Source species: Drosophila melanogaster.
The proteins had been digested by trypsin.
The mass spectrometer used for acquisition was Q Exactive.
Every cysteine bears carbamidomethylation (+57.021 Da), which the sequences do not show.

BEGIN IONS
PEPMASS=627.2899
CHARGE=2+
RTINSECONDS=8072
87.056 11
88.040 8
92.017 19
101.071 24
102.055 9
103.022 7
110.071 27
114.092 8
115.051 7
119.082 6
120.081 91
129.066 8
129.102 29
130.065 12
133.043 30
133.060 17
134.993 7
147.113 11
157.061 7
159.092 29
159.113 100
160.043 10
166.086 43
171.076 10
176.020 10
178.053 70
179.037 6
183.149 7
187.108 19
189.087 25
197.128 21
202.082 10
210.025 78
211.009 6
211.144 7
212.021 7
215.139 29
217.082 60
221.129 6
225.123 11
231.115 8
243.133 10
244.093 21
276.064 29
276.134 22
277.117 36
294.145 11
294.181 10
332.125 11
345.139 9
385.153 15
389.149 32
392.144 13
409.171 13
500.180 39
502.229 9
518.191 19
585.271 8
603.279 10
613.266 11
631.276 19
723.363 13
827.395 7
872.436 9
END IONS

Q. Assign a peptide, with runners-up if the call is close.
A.
* EICDLLTDQF (very high, 99%)

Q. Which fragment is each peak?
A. {"D immonium": 88.040, "Q immonium": 101.071, "a1": 102.055, "F immonium": 120.081, "C(cam) immonium": 133.043, "y1": 166.086, "a2": 215.139, "b2-H2O": 225.123, "b2": 243.133, "y2-H2O": 276.134, "y2-NH3": 277.117, "y2": 294.145, "internal TDQ": 345.139, "b3-H2O": 385.153, "internal ICD": 389.149, "y3-NH3": 392.144, "y3": 409.171, "b4-H2O": 500.180, "internal ICDL": 502.229, "b4": 518.191, "a5": 603.279, "b5-H2O": 613.266, "b5": 631.276, "b7-H2O": 827.395}

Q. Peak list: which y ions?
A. y1, y2 and y3.

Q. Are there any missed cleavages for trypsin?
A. No.

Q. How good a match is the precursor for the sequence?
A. The error is +0.6 ppm, given a calculated m/z of 627.2896.

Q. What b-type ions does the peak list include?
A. b2, b4 and b5.